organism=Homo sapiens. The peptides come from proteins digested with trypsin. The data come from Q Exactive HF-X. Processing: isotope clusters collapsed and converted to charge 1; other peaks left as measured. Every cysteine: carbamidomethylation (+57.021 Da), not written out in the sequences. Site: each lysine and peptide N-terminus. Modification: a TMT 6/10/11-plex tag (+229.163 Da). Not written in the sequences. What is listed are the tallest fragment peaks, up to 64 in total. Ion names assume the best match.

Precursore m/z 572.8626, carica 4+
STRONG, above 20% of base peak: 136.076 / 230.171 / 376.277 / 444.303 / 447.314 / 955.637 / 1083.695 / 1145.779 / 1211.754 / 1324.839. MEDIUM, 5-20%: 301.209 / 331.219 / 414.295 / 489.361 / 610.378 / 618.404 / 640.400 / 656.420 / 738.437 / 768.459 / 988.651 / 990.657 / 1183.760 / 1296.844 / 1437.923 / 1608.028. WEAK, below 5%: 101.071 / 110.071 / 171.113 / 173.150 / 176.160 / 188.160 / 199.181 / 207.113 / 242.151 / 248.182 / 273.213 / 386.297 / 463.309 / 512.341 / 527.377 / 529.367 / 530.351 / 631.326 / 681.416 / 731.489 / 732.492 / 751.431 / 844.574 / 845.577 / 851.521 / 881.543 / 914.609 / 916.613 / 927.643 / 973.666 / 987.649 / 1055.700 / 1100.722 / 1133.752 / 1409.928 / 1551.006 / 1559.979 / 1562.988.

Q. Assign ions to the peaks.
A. 376.28 (y1 +K); 447.31 (y2 +A); 610.38 (y3 +Y); 681.42 (y4 +A); 738.44 (y5 +G); 851.52 (y6 +I); 331.22 (b1 +T); 444.30 (b2 +I); 955.64 (b5 +PGK); 1083.70 (b6 +Q); 1211.75 (b7 +Q); 1324.84 (b8 +L); 1437.92 (b9 +L); 1551.01 (b10 +I); 1608.03 (b11 +G); 927.64 (a5); 1055.70 (a6); 1183.76 (a7); 1296.84 (a8); 1409.93 (a9); 171.11 (internal IG); 242.15 (internal QL); 512.34 (internal PGK); 640.40 (internal PGKQ); 768.46 (internal PGKQQ); 881.54 (internal PGKQQL); 101.07 (Imm-Q); 136.08 (Imm-Y); 230.17 (tag ion)

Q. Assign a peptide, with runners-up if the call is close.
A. TIPGKQQLLIGAYAK (99%)

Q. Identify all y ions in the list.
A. y1, y2, y3, y4, y5 and y6.

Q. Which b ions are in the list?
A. b1, b2, b5, b6, b7, b8, b9, b10 and b11.

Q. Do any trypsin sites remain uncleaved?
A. 1 skipped, after K5.